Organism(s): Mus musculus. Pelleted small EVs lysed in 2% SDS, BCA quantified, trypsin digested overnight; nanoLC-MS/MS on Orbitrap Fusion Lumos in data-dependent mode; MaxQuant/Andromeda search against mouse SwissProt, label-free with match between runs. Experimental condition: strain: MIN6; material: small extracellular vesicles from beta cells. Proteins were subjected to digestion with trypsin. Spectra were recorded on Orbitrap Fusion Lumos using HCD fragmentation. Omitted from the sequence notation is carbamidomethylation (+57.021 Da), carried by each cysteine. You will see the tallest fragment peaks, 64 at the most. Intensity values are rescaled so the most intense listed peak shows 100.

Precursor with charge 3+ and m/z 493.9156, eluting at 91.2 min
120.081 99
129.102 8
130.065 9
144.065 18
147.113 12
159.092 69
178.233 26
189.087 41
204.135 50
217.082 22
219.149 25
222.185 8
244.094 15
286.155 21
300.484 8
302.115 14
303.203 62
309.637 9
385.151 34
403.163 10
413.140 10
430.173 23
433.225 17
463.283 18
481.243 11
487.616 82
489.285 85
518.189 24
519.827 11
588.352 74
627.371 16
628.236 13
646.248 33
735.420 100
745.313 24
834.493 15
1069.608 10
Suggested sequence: DTWDQVFVWVGK, almost certain, 99%
Modified residues: none
Theoretical neutral mass: 1478.7194 Da
Matched intensity: 77%
Bonds covered: 10 of 11
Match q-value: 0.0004
Termini: one end was not made by the enzyme
Order not shown by the fragments: D1-T2
Peak assignments:
120.081 99 imm(F)
129.102 8 y1-H2O
130.065 9 ?
144.065 18 ?
147.113 12 y1
159.092 69 imm(W)
178.233 26 ?
189.087 41 a2
204.135 50 y2
217.082 22 b2
219.149 25 ?
222.185 8 ?
244.094 15 int. DQ
286.155 21 int. VW
300.484 8 ?
302.115 14 int. WD
303.203 62 y3
309.637 9 ?
385.151 34 b3-H2O
403.163 10 b3
413.140 10 ?
430.173 23 int. WDQ
433.225 17 int. FVW
463.283 18 ?
481.243 11 ?
487.616 82 ?
489.285 85 y4
518.189 24 b4
519.827 11 ?
588.352 74 y5
627.371 16 ?
628.236 13 b5-H2O
646.248 33 b5
735.420 100 y6
745.313 24 b6
834.493 15 y7
1069.608 10 ?